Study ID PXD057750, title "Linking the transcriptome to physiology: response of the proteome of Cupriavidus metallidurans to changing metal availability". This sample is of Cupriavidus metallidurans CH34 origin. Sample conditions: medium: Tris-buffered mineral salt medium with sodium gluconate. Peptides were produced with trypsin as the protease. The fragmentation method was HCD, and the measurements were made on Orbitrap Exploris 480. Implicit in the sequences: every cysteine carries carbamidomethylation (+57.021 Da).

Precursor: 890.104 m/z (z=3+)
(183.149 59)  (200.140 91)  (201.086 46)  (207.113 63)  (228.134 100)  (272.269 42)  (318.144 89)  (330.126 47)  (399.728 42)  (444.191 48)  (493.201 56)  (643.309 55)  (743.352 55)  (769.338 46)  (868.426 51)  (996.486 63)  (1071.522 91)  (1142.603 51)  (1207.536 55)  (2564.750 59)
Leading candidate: VDDIGLWELNEAFAVQVLYCADK
Confidence: 60%
Neutral mass: 2667.290 Da
Explained peaks: 330.126 is b(3), 493.201 is y(4), 868.426 is y(7), 996.486 is y(8)